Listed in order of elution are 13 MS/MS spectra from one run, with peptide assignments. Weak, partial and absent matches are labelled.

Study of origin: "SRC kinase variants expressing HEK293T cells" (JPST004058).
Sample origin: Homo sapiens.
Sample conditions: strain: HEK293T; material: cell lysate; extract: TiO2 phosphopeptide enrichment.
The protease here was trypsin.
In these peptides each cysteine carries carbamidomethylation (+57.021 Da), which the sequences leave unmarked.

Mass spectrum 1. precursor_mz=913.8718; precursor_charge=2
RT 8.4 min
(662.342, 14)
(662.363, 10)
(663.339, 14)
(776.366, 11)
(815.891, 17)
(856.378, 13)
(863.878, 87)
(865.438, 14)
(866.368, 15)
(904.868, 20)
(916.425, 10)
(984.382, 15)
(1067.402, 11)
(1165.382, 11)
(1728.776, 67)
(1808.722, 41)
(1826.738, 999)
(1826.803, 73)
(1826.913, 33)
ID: KRDS(ph)DAGSST(ph)PTTSTR - 0.25; alternatively KRDSDAGS(ph)ST(ph)PTTSTR - 0.15; alternatively KRDSDAGSS(ph)T(ph)PTTSTR - 0.10
Explained peaks, assuming the first: 1826.738 (precursor) | 904.868 (precursor-H2O++) | 984.382 (b9) | 662.342 (y6) | 1165.382 (b10) | 1067.402 (b10-H3PO4)

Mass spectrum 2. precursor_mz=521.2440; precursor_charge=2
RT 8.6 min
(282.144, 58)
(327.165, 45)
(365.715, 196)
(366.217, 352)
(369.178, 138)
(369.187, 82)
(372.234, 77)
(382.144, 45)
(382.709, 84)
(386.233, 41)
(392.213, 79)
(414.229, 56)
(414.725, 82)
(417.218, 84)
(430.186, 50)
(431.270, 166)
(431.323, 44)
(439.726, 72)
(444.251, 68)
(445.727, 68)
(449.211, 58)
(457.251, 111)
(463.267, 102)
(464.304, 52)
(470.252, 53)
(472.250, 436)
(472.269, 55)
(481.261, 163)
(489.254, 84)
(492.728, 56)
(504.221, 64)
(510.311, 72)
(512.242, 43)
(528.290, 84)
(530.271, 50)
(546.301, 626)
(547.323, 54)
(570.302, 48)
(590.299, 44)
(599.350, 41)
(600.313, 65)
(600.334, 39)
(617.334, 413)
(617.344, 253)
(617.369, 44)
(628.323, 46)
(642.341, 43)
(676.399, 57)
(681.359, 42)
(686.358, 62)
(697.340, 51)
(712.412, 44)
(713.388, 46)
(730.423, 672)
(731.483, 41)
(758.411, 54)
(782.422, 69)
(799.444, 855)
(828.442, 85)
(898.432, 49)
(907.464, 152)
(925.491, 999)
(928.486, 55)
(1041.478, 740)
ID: GSS(ph)LADQRK - 0.90; alternatively GS(ph)SLADQRK - 0.10
Molecular formula: C38H69N14O18P
Explained peaks, assuming the first: 799.444 (y7-H3PO4) | 730.423 (y6) | 546.301 (y4) | 472.250 (precursor-H3PO4++) | 617.334 (y5) | 365.715 (y6++) | 431.270 (y3) | 528.290 (y4-H2O) | 600.313 (y5-NH3) | 449.211 (y7++) | 492.728 (y8++) | 713.388 (y6-NH3) | 327.165 (b4-H3PO4) | 712.412 (y6-H2O)

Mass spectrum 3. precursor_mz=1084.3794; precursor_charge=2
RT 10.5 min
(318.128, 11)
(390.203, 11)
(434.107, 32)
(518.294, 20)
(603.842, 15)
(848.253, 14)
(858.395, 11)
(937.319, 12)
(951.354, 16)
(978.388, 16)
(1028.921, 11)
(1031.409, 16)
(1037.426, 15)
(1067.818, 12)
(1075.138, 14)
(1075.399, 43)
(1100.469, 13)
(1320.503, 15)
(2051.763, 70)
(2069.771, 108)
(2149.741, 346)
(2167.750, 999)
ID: EHS(ph)PDSDAY(ph)NSGDDKNEK - 0.40; alternatively EHS(ph)PDSDAYNS(ph)GDDKNEK - 0.15
Explained peaks, assuming the first: 2167.750 (precursor) | 434.107 (b3) | 518.294 (y4) | 1320.503 (y11) | 848.253 (b7) | 390.203 (y3)

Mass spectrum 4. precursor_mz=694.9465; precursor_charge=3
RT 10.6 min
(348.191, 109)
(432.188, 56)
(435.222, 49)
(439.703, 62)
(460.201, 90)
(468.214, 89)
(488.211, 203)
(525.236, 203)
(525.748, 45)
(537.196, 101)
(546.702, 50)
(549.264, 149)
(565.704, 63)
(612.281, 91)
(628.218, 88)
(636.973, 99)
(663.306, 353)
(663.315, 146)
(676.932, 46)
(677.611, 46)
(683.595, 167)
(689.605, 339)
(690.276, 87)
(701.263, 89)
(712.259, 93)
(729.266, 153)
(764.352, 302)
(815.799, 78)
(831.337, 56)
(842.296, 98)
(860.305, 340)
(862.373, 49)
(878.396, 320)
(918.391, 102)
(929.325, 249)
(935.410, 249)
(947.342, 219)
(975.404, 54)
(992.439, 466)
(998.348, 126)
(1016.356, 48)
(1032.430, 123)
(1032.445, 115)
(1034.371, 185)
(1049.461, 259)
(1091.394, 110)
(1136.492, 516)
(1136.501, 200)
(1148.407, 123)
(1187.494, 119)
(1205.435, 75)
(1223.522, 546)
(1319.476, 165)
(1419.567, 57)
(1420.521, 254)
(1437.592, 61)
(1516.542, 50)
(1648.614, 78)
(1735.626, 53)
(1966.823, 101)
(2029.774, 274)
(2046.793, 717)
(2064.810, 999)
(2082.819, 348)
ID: KMS(ph)GGSTMSSGGGNTNNSNSK - 0.70; alternatively KMSGGS(ph)TMSSGGGNTNNSNSK - 0.25
Explained peaks, assuming the first: 1223.522 (y13) | 1136.492 (y12) | 992.439 (y10) | 663.306 (y6) | 2082.819 (precursor) | 860.305 (b8) | 878.396 (y8) | 764.352 (y7) | 1049.461 (y11) | 1420.521 (b15) | 929.325 (b9-H2O) | 935.410 (y9) | 947.342 (b9) | 525.236 (y11++) | 488.211 (y10-NH3++) | 1034.371 (b10) | 1319.476 (b14) | 729.266 (b7) | 549.264 (y5) | 1032.430 (y11-NH3) | 1148.407 (b12) | 1091.394 (b11) | 348.191 (y3) | 918.391 (y9-NH3) | 537.196 (b11-H2O++) | 842.296 (b8-H2O) | 468.214 (y9++) | 628.218 (b6) | 1648.614 (b17) | 815.799 (b17-H2O++) | 1205.435 (b13) | 565.704 (b12-H2O++) | 439.703 (y8++) | 1437.592 (y15-H2O) | 975.404 (y10-NH3) | 1735.626 (b18) | 1516.542 (b16-H2O) | 435.222 (y4) | 1016.356 (b10-H2O)

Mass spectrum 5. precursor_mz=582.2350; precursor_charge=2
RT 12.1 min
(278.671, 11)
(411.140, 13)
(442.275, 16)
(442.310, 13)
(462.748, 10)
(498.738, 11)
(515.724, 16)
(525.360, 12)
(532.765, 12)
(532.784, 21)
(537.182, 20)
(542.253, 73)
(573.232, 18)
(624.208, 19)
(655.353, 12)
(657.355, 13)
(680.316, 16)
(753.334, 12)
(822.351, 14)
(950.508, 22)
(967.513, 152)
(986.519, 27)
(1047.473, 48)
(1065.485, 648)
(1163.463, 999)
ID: S(ph)RSGSS(ph)PGLR - 0.30; alternatively S(ph)RSGS(ph)SPGLR - 0.25; alternatively SRS(ph)GS(ph)SPGLR - 0.15; alternatively SRS(ph)GSS(ph)PGLR - 0.15
Explained peaks, assuming the first: 1163.463 (precursor) | 537.182 (b5-H2O) | 624.208 (b6-H3PO4) | 573.232 (precursor-H2O++) | 442.275 (y4) | 822.351 (y8-H2O) | 411.140 (b3) | 655.353 (y7-H3PO4) | 753.334 (y7) | 498.738 (y9++)

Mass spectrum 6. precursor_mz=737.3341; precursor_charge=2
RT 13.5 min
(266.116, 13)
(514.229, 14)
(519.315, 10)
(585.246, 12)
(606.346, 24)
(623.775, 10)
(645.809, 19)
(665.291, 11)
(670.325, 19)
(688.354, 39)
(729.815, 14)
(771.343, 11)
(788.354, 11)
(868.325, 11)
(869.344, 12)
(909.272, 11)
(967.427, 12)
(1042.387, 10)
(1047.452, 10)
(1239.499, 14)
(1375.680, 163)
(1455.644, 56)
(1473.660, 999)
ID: LNRS(ph)DSDSSTLAK - 0.50; alternatively LNRSDS(ph)DSSTLAK - 0.35
Explained peaks, assuming the first: 1473.660 (precursor) | 688.354 (precursor-H3PO4++) | 606.346 (y6) | 1239.499 (b11-NH3) | 868.325 (b7) | 519.315 (y5) | 623.775 (y11++) | 1042.387 (b9)

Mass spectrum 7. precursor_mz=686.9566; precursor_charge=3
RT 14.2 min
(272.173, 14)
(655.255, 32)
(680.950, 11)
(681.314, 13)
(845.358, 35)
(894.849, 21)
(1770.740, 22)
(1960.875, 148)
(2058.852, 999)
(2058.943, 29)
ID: NSSPEDRYEEQERS(ph)PR - 0.40; alternatively NSSPEDRY(ph)EEQERSPR - 0.05; alternatively NSS(ph)PEDRYEEQERSPR - 0.05
Explained peaks, assuming the first: 2058.852 (precursor) | 845.358 (b14-H3PO4++) | 1770.740 (y13) | 272.173 (y2) | 680.950 (precursor-H2O+++)

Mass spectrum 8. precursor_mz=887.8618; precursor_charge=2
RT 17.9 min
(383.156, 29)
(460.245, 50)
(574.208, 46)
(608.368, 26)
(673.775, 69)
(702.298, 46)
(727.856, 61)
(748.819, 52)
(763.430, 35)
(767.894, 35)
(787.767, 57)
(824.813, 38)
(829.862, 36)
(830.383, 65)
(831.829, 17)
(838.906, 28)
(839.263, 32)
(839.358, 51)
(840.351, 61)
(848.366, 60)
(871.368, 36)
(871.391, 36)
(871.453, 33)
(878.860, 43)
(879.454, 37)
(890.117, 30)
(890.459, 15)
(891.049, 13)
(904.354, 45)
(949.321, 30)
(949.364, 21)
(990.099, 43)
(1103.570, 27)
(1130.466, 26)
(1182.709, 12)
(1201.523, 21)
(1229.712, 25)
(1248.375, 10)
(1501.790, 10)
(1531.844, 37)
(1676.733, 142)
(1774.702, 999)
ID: YRSS(ph)PTVY(ph)NSPTDK - 0.55; alternatively YRS(ph)SPTVY(ph)NSPTDK - 0.20; alternatively YRSS(ph)PTVYNS(ph)PTDK - 0.05
Explained peaks, assuming the first: 460.245 (y4) | 574.208 (b4) | 904.354 (y7) | 878.860 (precursor-H2O++) | 1201.523 (y10)

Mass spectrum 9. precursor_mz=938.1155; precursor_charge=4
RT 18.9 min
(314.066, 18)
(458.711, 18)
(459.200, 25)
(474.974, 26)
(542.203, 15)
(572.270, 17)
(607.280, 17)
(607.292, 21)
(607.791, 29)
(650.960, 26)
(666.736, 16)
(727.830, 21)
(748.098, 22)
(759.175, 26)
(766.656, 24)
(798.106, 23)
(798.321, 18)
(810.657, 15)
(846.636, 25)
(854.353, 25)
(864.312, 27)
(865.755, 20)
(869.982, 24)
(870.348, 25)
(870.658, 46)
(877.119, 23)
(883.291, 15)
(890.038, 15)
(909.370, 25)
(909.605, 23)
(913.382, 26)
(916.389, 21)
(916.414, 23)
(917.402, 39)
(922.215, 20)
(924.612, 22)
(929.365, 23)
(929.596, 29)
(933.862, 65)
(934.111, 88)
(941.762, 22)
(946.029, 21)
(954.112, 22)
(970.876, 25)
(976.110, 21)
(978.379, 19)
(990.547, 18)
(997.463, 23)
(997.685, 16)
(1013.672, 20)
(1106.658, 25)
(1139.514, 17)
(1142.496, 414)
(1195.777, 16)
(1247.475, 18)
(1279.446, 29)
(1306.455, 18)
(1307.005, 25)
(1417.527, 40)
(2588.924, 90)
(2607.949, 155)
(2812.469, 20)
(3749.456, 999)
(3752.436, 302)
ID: no reliable match

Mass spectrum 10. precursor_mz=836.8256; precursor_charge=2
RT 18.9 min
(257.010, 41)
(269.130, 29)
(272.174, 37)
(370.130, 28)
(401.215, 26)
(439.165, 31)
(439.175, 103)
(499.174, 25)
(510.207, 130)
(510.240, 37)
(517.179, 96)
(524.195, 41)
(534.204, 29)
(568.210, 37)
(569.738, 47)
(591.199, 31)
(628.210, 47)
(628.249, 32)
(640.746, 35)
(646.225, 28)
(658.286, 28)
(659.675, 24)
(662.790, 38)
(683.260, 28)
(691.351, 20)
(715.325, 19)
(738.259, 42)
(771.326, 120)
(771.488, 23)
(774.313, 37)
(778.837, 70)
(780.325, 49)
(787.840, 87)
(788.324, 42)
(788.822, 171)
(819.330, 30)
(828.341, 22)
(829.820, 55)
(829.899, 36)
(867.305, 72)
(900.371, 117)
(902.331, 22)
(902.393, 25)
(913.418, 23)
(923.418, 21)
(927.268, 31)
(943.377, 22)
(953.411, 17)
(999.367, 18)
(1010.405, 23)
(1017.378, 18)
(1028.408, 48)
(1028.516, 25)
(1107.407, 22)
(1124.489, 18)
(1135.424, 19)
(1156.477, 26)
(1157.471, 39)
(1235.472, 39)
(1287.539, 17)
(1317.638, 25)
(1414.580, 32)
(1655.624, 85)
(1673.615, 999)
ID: EEEEQQEGGFAS(ph)PR - 0.99
Molecular formula: C65H98N19O31P
Explained peaks: 510.207 (y4) | 771.326 (y7) | 900.371 (y8) | 439.175 (y3) | 517.179 (b4) | 787.840 (precursor-H3PO4++) | 1028.408 (y9) | 569.738 (y10-H2O++) | 628.210 (b5-NH3) | 272.174 (y2) | 1414.580 (y12) | 370.130 (b3-H2O) | 1156.477 (y10) | 499.174 (b4-H2O) | 1010.405 (y9-H2O) | 902.331 (b7) | 999.367 (b9-NH3)

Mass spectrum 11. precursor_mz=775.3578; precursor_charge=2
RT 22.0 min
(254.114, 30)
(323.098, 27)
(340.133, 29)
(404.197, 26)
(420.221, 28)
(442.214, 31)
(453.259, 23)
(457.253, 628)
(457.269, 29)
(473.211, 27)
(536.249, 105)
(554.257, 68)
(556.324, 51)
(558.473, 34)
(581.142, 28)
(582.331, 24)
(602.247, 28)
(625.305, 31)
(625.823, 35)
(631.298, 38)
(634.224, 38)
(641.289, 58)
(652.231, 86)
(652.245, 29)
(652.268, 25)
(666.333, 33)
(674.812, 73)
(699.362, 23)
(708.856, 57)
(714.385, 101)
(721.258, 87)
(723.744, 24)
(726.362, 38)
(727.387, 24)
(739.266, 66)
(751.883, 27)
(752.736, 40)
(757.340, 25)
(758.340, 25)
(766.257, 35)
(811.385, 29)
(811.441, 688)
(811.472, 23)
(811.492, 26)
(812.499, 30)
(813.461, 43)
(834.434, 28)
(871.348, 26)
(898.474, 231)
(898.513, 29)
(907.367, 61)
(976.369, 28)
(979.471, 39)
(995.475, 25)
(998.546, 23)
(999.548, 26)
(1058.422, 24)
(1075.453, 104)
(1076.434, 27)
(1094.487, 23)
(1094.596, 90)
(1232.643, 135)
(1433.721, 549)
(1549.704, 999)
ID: NSSS(ph)PVSPASVPGQR - 0.95
Molecular formula: C60H101N20O26P
Explained peaks: 1549.704 (precursor) | 811.441 (y8) | 457.253 (y4) | 898.474 (y9) | 1075.453 (b11-H2O) | 714.385 (y7) | 1094.596 (y11) | 721.258 (b7-H2O) | 652.231 (b6) | 674.812 (y13++) | 554.257 (b6-H3PO4) | 739.266 (b7) | 907.367 (b9) | 641.289 (b7-H3PO4) | 556.324 (y5) | 726.362 (precursor-H3PO4++) | 631.298 (y12++) | 634.224 (b6-H2O) | 625.823 (y13-H3PO4++) | 976.369 (b10-H2O) | 1076.434 (b11-NH3) | 995.475 (b11-H3PO4)

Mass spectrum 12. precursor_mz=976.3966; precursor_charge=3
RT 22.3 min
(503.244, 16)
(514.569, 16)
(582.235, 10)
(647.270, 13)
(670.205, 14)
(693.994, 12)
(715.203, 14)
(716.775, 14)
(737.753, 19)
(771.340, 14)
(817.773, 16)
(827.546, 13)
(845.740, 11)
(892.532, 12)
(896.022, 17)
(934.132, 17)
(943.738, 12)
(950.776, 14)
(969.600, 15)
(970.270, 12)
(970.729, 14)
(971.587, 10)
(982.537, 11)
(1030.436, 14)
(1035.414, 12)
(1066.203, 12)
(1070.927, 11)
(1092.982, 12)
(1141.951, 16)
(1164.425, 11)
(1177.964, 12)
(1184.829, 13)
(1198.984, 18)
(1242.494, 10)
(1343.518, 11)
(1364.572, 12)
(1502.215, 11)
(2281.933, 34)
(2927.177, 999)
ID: LQDSSDPDTGSEEEGSSRLS(ph)PPHS(ph)PR - 0.50; alternatively LQDSSDPDTGSEEEGSS(ph)RLSPPHS(ph)PR - 0.15; alternatively LQDSSDPDTGSEEEGS(ph)SRLSPPHS(ph)PR - 0.05; alternatively LQDSSDPDTGS(ph)EEEGSSRLSPPHS(ph)PR - 0.05
Explained peaks, assuming the first: 2927.177 (precursor) | 2281.933 (y20) | 1198.984 (y21++) | 896.022 (y24+++) | 1030.436 (b20-H3PO4++) | 970.729 (precursor-NH3+++) | 647.270 (y10++) | 943.738 (precursor-H3PO4+++) | 1035.414 (y18++) | 1070.927 (b20-NH3++) | 1343.518 (y24++) | 1242.494 (y22++)

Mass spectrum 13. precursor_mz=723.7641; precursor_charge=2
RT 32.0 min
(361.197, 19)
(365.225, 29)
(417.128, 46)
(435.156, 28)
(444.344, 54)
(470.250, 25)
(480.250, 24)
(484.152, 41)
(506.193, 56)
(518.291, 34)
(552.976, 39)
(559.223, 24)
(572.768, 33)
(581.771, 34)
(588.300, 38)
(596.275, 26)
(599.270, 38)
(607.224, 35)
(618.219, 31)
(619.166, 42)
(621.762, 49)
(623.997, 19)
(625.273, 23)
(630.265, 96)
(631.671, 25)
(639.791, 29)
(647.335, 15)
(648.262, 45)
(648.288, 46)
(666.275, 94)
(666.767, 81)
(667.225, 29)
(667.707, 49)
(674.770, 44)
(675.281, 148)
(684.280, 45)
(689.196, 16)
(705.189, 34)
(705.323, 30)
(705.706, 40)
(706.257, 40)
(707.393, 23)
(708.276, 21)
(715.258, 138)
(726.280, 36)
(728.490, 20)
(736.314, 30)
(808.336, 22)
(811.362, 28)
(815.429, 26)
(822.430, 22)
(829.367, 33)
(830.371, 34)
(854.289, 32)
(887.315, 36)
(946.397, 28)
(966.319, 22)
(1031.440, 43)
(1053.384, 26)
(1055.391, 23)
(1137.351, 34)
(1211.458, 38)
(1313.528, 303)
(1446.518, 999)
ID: (pyro)-QHS(ph)SDSFDDAFK - 0.80; alternatively (pyro)-QHSS(ph)DSFDDAFK - 0.05
Explained peaks, assuming the first: 715.258 (precursor-NH3++) | 674.770 (precursor-H3PO4++) | 1031.440 (y9) | 484.152 (b8++) | 607.224 (b6-H3PO4) | 705.189 (b6) | 830.371 (y7 isotope) | 829.367 (y7) | 365.225 (y3) | 435.156 (b8-H3PO4++) | 811.362 (y7-H2O) | 480.250 (y4) | 1055.391 (b10-H3PO4)